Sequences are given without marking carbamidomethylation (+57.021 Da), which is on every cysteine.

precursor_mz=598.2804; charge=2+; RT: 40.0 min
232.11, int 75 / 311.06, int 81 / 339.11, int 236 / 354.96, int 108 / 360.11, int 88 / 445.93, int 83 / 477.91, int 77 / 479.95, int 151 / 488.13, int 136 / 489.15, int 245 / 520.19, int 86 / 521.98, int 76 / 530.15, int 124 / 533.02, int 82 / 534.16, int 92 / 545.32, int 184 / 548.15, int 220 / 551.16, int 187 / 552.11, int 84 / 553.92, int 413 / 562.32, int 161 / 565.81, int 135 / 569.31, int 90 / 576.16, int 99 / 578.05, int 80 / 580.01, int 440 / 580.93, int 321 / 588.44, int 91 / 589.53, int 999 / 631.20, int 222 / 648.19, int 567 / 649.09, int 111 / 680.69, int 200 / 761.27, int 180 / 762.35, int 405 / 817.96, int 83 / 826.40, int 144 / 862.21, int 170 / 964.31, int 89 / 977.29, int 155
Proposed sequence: AFDTLCQQGR, probability 0.99
PTMs: only the fixed ones
Chemical formula: C49H78N16O17S
Theoretical neutral mass: 1194.5452 Da
Error: +0.9 ppm
Share of listed intensity explained: 46%
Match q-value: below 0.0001
From protein: Glucitol operon activator protein (gutM, P15081)
Observed mass: 1194.546 Da
Peak assignments:
232.11, int 75 "y2" / 311.06, int 81 "?" / 339.11, int 236 "?" / 354.96, int 108 "?" / 360.11, int 88 "y3" / 445.93, int 83 "?" / 477.91, int 77 "?" / 479.95, int 151 "?" / 488.13, int 136 "y4" / 489.15, int 245 "y8++" / 520.19, int 86 "a5" / 521.98, int 76 "?" / 530.15, int 124 "b5-H2O" / 533.02, int 82 "?" / 534.16, int 92 "?" / 545.32, int 184 "?" / 548.15, int 220 "b5" / 551.16, int 187 "?" / 552.11, int 84 "?" / 553.92, int 413 "?" / 562.32, int 161 "?" / 565.81, int 135 "?" / 569.31, int 90 "?" / 576.16, int 99 "?" / 578.05, int 80 "?" / 580.01, int 440 "?" / 580.93, int 321 "?" / 588.44, int 91 "?" / 589.53, int 999 "parent-H2O++" / 631.20, int 222 "y5-NH3" / 648.19, int 567 "y5" / 649.09, int 111 "y5 isotope" / 680.69, int 200 "?" / 761.27, int 180 "y6" / 762.35, int 405 "?" / 817.96, int 83 "?" / 826.40, int 144 "?" / 862.21, int 170 "y7" / 964.31, int 89 "b8" / 977.29, int 155 "y8"

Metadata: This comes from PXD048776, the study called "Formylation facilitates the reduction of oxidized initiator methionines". The sample analysed here came from Escherichia coli. Conditions of this sample: method: C18 nanoLC, Orbitrap Fusion Lumos, positive mode, DDA CID. Proteolysis was carried out with trypsin. The experiment used CID for fragmentation. Fragments were measured at unit resolution, so match them within 0.5 m/z.